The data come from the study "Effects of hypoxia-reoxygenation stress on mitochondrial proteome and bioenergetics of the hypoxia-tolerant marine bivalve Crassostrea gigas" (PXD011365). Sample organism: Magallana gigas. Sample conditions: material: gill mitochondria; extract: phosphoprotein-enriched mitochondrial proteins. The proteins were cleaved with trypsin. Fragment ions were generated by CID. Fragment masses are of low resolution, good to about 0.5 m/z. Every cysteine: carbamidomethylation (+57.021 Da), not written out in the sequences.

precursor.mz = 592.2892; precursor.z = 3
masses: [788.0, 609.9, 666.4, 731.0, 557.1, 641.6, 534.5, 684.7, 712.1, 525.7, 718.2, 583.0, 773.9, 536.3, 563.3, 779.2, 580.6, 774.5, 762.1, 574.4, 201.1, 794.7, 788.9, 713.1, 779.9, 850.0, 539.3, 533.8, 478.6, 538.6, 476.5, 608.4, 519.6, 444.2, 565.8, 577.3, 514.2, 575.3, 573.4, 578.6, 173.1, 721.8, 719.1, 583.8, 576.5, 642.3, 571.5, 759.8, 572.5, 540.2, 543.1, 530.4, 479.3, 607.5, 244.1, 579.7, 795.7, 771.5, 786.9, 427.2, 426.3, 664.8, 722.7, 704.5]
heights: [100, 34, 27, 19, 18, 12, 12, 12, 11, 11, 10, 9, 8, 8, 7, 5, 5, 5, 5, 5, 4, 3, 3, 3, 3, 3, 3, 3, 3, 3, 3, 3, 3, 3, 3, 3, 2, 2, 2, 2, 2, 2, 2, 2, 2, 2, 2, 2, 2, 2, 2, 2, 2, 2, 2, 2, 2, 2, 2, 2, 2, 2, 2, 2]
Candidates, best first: {"SLNELFDNWSHSGLR": "99%"}
Elemental formula: C78H115N23O25 | Explained intensity: 54% | Backbone bonds with an ion: 5 of 14 | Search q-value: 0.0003 | Measured neutral mass: 1773.846 Da | Order not shown by the fragments: S1-L2, D7-R15
Identified fragments: 788.0 is y13++ | 609.9 is y10++ | 666.4 is y11++ | 731.0 is y12++ | 557.1 is b5 | 525.7 is y13+++ | 536.3 is y9++ | 201.1 is b2 | 539.3 is b5-H2O | 444.2 is b4